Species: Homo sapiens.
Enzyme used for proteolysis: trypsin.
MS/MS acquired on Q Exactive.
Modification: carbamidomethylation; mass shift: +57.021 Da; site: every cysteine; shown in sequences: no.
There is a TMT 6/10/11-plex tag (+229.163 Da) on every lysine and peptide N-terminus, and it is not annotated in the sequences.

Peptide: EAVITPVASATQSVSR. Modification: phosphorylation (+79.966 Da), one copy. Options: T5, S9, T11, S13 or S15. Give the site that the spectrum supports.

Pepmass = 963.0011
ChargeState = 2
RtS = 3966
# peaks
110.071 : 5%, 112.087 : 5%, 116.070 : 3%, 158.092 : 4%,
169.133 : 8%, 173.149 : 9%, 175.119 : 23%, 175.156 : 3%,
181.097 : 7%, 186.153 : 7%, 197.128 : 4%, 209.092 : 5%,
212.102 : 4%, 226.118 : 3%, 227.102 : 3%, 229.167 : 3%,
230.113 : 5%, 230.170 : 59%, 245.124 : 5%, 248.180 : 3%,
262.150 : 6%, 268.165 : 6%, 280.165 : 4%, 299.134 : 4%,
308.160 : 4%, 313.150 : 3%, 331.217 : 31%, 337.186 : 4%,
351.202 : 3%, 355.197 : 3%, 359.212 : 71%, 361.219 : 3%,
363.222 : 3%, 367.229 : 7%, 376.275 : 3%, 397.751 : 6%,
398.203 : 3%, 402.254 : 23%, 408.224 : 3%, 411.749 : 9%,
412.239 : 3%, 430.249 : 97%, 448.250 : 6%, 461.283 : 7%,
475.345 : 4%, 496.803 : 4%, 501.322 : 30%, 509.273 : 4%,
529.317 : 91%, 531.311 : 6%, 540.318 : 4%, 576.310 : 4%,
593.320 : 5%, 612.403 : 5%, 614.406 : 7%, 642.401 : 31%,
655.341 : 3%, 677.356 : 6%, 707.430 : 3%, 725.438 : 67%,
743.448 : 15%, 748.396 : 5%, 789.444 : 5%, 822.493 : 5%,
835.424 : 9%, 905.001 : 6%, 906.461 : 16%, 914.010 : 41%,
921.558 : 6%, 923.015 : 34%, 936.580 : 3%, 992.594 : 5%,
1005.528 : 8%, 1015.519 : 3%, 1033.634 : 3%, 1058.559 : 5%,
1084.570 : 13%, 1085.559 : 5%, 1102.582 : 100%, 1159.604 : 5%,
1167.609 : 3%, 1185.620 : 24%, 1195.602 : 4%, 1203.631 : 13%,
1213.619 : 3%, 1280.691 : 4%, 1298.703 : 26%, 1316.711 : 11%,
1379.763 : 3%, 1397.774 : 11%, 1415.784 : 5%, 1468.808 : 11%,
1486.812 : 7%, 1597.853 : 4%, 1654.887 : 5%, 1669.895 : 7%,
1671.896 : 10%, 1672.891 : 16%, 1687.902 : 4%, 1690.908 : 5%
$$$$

Answer: T5 (EAVIT(ph)PVASATQSVSR). Supporting ion data: y8 at 835.424, y9 at 906.461 and y11 at 1102.582. Fit: T5, not S9. The fragment evidence, y8 at 835.424, y9 at 906.461 and y11 at 1102.582, agrees with T5 but not with T11. Localization to T5 is in line with y8 at 835.424, y9 at 906.461 and y11 at 1102.582; localization to S13 is not.

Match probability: 99%
Ions assigned: 112.09 is R-NH3 immonium; 158.09 is y1-NH3; 169.13 is internal PV-CO; 175.12 is y1; 197.13 is internal PV; 212.10 is internal TQ-H2O; 230.11 is internal TQ; 230.17 is intact tag; 245.12 is y2-NH3; 262.15 is y2; 268.17 is internal PVA; 331.22 is a1; 355.20 is internal PVAS; 359.21 is b1; 361.22 is y3; 402.25 is a2; 412.24 is b2-H2O; 430.25 is b2; 448.25 is y4; 501.32 is a3; 529.32 is b3; 576.31 is y5; 614.41 is a4; 642.40 is b4; 677.36 is y6; 725.44 is b5-H3PO4; 748.40 is y7; 822.49 is b6-H3PO4; 835.42 is y8; 906.46 is y9; 914.01 is precursor-H3PO4 2+; 921.56 is b7-H3PO4; 992.59 is b8-H3PO4; 1005.53 is y10; 1084.57 is y11-H2O; 1085.56 is y11-NH3; 1102.58 is y11; 1159.60 is b9-H2O; 1185.62 is y12-H3PO4; 1298.70 is y13-H3PO4; 1379.76 is b12-H3PO4; 1397.77 is y14-H3PO4; 1468.81 is y15-H3PO4